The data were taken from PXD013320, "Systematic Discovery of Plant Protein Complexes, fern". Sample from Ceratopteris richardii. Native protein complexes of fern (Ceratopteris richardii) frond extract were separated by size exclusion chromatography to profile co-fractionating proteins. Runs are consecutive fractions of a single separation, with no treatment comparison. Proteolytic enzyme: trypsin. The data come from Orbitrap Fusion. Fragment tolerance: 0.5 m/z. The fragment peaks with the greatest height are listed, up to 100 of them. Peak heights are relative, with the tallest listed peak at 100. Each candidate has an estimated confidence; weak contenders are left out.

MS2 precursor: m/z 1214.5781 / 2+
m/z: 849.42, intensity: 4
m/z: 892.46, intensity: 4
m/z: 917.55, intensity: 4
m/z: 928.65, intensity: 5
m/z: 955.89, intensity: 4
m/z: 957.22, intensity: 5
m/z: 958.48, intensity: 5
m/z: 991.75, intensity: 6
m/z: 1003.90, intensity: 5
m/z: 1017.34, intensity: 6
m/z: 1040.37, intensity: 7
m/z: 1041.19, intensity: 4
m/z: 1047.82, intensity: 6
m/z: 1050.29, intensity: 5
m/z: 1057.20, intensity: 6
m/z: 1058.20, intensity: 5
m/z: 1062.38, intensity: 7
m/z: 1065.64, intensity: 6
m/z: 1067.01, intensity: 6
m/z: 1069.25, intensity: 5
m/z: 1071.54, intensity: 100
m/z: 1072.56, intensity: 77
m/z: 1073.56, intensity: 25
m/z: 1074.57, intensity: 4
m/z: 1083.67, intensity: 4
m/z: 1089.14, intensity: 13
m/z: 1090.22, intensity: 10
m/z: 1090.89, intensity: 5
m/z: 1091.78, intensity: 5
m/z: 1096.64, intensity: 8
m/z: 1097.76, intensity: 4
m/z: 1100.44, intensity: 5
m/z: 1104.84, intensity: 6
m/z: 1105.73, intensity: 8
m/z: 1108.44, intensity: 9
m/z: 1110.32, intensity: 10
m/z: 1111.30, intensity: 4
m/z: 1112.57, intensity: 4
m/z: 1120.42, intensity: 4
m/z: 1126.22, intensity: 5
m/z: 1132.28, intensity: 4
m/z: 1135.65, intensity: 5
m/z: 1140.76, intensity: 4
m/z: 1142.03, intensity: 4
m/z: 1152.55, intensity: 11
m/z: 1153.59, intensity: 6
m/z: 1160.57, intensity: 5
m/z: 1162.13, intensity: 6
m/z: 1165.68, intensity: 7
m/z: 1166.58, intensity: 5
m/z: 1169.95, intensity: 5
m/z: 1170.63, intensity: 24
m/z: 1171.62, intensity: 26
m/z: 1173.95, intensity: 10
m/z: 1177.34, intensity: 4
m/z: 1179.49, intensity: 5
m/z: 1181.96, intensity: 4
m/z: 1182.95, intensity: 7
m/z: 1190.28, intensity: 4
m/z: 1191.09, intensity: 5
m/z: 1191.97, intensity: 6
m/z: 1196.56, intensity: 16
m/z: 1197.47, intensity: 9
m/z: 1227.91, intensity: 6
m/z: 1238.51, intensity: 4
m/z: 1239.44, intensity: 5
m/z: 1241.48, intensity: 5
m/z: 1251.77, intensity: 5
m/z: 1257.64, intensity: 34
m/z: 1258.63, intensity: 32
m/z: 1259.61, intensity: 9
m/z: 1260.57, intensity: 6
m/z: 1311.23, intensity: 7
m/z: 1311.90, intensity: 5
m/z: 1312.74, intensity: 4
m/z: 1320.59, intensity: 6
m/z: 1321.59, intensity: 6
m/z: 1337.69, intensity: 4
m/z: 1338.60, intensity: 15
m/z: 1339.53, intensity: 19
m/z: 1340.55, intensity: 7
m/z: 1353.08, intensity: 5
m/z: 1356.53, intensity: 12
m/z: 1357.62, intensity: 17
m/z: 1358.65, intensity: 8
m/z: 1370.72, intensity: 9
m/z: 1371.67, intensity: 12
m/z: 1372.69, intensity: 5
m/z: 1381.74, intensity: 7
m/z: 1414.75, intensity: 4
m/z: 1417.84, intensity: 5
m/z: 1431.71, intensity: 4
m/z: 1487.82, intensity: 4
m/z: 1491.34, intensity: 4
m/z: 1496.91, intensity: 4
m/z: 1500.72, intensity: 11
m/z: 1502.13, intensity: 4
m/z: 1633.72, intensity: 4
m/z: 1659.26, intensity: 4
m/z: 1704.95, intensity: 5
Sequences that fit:
- TGYTGEDGFEISVPAEN[+0.9840]ALDLTK (75%)
Neutral mass: 2427.142 Da
Fragment matches:
y11+: 1171.62
y12+: 1258.63
y13+: 1371.67
y14+: 1500.72
y16+: 1704.95
b11+: 1170.63
b12+: 1257.64
b13+: 1356.53
y9-NH3+: 958.48
b11-H2O+: 1152.55
b12-H2O+: 1239.44
b13-H2O+: 1338.60
y12+ isotope: 1259.61
y13+ isotope: 1372.69